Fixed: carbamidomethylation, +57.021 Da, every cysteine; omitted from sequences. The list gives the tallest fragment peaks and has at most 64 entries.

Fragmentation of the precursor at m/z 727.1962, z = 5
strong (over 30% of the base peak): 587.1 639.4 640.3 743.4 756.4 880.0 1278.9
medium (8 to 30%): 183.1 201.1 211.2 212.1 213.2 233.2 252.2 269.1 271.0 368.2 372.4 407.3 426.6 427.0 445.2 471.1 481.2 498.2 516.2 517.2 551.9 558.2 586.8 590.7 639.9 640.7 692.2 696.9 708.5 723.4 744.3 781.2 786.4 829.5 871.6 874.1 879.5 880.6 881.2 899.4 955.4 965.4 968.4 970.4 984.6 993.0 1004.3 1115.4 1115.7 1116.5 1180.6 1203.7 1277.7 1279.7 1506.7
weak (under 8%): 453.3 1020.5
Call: FSDGHIVPDFIADFISIPNGVLPPVLKPGVDISR
Probability correct: 0.90
Theoretical neutral mass: 3630.9450 Da
Precursor error: -0.1 ppm
Order not fixed by the main ion series: F1-G4, H5-V7, P8-D9, I11-I17, P18-L22, P24-V25, P28-R34
Assignments:
m/z 372.4: y7++
m/z 407.3: b4
m/z 516.2: a5
m/z 558.2: b10++
m/z 587.1: y17+++
m/z 639.4: y12++ or b6-H2O
m/z 743.4: y7
m/z 744.3: y7 13C
m/z 756.4: b7
m/z 871.6: y8
m/z 879.5: y17++
m/z 968.4: b9
m/z 984.6: y9
m/z 1115.7: b10
m/z 1180.6: y11
m/z 1277.7: y12

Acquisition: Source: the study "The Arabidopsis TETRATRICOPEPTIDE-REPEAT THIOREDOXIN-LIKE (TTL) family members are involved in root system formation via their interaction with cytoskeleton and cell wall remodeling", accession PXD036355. The sample analysed here came from Arabidopsis thaliana. Conditions of this sample: material: seedlings (2-week-old); extract: anti-GFP immunoprecipitate. The peptides come from proteins digested with trypsin. Note that the instrument was Orbitrap Fusion. Fragment m/z values are accurate only to about 0.5.